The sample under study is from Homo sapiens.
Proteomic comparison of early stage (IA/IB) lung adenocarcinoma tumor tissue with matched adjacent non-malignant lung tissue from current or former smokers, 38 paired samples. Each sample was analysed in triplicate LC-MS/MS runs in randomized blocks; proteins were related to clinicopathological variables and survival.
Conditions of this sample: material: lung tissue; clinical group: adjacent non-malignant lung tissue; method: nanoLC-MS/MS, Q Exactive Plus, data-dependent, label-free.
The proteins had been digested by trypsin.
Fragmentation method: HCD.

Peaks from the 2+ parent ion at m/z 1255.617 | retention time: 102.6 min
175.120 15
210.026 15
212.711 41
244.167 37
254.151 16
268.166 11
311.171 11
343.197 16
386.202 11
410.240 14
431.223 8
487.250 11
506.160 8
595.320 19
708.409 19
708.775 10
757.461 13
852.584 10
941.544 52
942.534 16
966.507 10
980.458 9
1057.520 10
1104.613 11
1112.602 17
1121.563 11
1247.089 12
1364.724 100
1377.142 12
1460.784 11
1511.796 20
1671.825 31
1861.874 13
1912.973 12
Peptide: GFSGTFQLC(+57.02)FPYYPSPGVLFPK selected as M+1
ID confidence: probable
Other contenders: none
Molecular formula: C123H169N25O30S
Calculated monoisotopic mass: 2508.2188 Da
Bonds covered: 8 of 21
Protein's organism: Homo sapiens
Order not fixed by the main ion series: G1-F6, Q7-L8, P11-Y12, P14-S15, P16-F20, P21-K22
Fragment matches:
175.120 15 n/a
210.026 15 n/a
212.711 41 n/a
244.167 37 y2
254.151 16 int(PGV)
268.166 11 n/a
311.171 11 n/a
343.197 16 n/a
386.202 11 n/a
410.240 14 n/a
431.223 8 n/a
487.250 11 n/a
506.160 8 n/a
595.320 19 n/a
708.409 19 n/a
708.775 10 n/a
757.461 13 y7
852.584 10 n/a
941.544 52 y9
942.534 16 n/a
966.507 10 n/a
980.458 9 n/a
1057.520 10 n/a
1104.613 11 y10
1112.602 17 n/a
1121.563 11 n/a
1247.089 12 n/a
1364.724 100 y12
1377.142 12 n/a
1460.784 11 n/a
1511.796 20 y13
1671.825 31 y14
1861.874 13 n/a
1912.973 12 y16